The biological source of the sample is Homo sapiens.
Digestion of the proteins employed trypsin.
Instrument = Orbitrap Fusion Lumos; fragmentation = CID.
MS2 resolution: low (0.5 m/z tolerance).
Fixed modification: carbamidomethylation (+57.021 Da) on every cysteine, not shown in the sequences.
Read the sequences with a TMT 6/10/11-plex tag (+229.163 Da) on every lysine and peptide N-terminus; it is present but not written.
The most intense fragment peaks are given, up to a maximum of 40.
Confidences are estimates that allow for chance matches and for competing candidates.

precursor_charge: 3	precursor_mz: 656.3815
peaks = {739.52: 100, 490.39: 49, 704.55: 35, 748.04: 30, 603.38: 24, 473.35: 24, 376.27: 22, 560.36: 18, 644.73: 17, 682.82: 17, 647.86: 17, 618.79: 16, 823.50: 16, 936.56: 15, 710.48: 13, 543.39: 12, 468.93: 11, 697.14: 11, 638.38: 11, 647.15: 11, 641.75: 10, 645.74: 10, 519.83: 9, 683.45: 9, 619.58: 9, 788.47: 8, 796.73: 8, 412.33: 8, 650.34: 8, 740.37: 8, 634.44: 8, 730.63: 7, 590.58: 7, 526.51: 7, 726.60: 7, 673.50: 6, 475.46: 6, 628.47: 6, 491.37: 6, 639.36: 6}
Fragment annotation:
- 376.27: y1 +K
- 490.39: y2 +N
- 603.38: y3 +L
- 788.47: y5 +GQ
- 710.48: b4
- 823.50: b5 +L
- 936.56: b6 +L
- 468.93: b6(2+)
- 526.51: b7(2+) +D
- 590.58: b8(2+) +Q
- 618.79: b9(2+) +G
- 682.82: b10(2+) +Q
- 739.52: b11(2+) +L
- 796.73: b12(2+) +N
- 730.63: b11-18(2+)
- 650.34: prec-18(3+)
- 491.37: y2 iso1
Likeliest peptide: YFGILLDQGQLNK, 99%
Explained intensity: 54%; Backbone bonds with an ion: 9 of 12